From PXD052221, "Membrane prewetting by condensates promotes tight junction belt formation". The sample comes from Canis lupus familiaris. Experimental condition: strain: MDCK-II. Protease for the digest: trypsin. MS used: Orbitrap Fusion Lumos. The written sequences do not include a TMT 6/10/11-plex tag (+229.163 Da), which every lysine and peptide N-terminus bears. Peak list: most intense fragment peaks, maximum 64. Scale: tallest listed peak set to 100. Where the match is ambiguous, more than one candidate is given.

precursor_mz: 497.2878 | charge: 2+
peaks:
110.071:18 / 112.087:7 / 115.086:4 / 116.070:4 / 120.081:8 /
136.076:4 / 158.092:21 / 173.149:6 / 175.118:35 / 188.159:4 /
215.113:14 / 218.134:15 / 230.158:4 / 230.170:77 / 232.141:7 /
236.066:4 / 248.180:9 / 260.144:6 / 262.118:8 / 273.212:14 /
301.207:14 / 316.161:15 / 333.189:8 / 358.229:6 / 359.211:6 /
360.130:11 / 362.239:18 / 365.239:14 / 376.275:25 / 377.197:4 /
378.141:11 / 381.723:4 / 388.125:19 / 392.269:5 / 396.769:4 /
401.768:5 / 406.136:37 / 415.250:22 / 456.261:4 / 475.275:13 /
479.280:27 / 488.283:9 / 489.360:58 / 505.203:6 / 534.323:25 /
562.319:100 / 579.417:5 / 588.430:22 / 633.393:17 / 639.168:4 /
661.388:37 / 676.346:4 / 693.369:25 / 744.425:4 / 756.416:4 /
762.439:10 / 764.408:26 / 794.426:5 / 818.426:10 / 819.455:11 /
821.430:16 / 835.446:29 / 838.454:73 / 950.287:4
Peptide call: AGGFVTGR
Conf.: very strong
PTMs: only the fixed ones | Molecular formula: C41[13C]4H73N12[15N]O12 | Calculated mass: 992.5606 Da | Error: +0.4 ppm | Cleavages seen: 7 of 7 | Protein: DNA-directed RNA polymerase subunit (POLR1A, A0A8C0MQB4) | Neutral mass: 992.561 Da | Residues the ladder does not order: none
Fragment ions:
175.118  y1
232.141  y2
333.189  y3
693.369  y7
301.207  b1
358.229  b2
415.250  b3
562.319  b4
661.388  b5
762.439  b6
819.455  b7
158.092  y1-NH3
215.113  y2-NH3
316.161  y3-NH3
676.346  y7-NH3
744.425  b6-H2O
273.212  a1
534.323  a4
633.393  a5
488.283  precursor-H2O++
262.118  int GGF
112.087  imm R-NH3
120.081  imm F
230.170  whole tag